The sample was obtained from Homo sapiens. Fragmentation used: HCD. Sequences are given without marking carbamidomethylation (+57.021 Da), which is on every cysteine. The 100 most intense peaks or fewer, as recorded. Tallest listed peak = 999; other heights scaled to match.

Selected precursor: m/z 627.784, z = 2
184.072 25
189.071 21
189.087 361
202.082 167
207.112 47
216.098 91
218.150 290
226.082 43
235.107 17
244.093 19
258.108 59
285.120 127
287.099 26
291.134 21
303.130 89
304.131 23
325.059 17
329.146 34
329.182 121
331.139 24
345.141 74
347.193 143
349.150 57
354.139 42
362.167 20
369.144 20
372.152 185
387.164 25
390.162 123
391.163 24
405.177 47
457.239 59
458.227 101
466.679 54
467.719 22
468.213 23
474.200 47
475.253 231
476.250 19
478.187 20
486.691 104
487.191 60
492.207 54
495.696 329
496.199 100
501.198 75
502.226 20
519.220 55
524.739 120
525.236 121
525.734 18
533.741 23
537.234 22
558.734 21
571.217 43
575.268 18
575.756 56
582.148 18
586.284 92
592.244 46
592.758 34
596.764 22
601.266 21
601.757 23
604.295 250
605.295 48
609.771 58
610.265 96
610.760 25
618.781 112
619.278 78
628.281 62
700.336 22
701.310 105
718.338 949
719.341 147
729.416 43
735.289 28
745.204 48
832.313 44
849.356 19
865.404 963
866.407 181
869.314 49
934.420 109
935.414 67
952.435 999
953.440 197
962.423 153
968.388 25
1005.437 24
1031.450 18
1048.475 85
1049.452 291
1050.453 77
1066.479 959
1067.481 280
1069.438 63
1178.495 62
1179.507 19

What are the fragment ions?
- 218.150: y2
- 347.193: y3
- 475.253: y4
- 604.295: y5
- 718.338: y6
- 865.404: y7
- 952.435: y8
- 1066.479: y9
- 533.741: y9^2+
- 189.087: b2
- 303.130: b3
- 390.162: b4
- 537.234: b5
- 329.182: y3-H2O
- 457.239: y4-H2O
- 458.227: y4-NH3
- 586.284: y5-H2O
- 701.310: y6-NH3
- 934.420: y8-H2O
- 467.719: y8-H2O^2+
- 468.213: y8-NH3^2+
- 1048.475: y9-H2O
- 1049.452: y9-NH3
- 524.739: y9-H2O^2+
- 525.236: y9-NH3^2+
- 575.268: y10-H2O^2+
- 575.756: y10-NH3^2+
- 285.120: b3-H2O
- 372.152: b4-H2O
- 519.220: b5-H2O
- 362.167: a4
- 618.781: precursor-H2O^2+
- 184.072: internal NS-H2O
- 202.082: internal NS
- 207.112: internal SF-CO
- 216.098: internal TN
- 226.082: internal NE-H2O
- 235.107: internal SF
- 244.093: internal NE
- 258.108: internal EQ
- 329.146: internal QEA
- 331.139: internal NSF-H2O
- 349.150: internal NSF
- 391.163: internal FNE
- 304.131: b3 13C
- 525.734: y9-NH3^2+ 13C
- 605.295: y5 13C
- 619.278: precursor-H2O^2+ 13C
- 719.341: y6 13C
- 866.407: y7 13C
- 953.440: y8 13C
- 1050.453: y9-NH3 13C
- 1067.481: y9 13C

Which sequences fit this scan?
1. STNSFNEQEAK [99%]

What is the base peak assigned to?
Ion y8 is the peak at m/z 952.435: the last 8 residues (SFNEQEAK), charge 1+.